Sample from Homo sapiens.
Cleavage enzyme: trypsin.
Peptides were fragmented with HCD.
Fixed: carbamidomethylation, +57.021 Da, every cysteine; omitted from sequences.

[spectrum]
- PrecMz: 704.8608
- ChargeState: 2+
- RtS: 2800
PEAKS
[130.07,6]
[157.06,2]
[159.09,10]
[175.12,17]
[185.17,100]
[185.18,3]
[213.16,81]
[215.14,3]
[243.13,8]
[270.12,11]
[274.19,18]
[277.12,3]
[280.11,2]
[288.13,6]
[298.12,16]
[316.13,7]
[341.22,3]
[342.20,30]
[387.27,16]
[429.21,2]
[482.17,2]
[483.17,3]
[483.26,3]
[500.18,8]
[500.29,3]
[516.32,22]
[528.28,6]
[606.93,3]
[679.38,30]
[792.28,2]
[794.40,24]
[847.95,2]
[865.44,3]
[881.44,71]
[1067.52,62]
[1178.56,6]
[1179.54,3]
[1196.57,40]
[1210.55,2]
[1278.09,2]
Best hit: VLQ(+0.98)WSDYEIVR
Probability correct: 0.99
Modifications: deamidation on Q3 | Elemental formula: C65H97N15O20 | Precursor error: +2.6 ppm | Explained intensity: 88% | Cleavages seen: 9 of 10 | Source protein: Ras-related protein Rab-7L1 (RAB29, O14966) | Measured neutral mass: 1407.707 Da
Fragment assignments:
* 159.09 = imm W
* 175.12 = y1
* 185.17 = a2
* 213.16 = b2
* 215.14 = int. LQ(+0.98)-CO
* 243.13 = int. LQ(+0.98)
* 274.19 = y2
* 288.13 = int. Q(+0.98)W-CO
* 316.13 = int. Q(+0.98)W
* 342.20 = b3
* 387.27 = y3
* 429.21 = int. LQ(+0.98)W
* 500.29 = a4
* 516.32 = y4
* 528.28 = b4
* 679.38 = y5
* 794.40 = y6
* 881.44 = y7
* 1067.52 = y8
* 1178.56 = y9-H2O
* 1179.54 = y9-NH3
* 1196.57 = y9